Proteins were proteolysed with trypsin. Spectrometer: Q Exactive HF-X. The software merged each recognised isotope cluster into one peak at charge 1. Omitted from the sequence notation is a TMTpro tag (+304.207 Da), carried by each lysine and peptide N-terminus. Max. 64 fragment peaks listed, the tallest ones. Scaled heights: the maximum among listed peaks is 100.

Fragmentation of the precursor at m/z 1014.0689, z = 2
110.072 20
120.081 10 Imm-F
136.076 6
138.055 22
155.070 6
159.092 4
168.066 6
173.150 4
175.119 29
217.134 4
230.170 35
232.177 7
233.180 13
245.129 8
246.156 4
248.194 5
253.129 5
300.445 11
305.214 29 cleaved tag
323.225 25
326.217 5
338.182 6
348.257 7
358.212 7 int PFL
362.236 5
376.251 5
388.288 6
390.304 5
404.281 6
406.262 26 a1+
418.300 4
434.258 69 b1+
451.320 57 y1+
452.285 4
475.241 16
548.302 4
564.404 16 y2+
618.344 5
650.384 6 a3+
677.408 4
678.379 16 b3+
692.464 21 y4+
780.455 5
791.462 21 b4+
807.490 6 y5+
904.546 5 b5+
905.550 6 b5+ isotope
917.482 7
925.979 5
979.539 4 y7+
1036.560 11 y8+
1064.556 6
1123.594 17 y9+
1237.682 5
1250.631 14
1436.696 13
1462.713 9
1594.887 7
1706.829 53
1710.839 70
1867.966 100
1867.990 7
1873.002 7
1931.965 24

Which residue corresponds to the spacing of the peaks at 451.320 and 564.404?
The step is 113.084; leucine or isoleucine (L/I) has residue mass 113.084 and matches it.

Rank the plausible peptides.
EPFLLSGGDDGALK (secure, 99%)

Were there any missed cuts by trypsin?
No site was missed.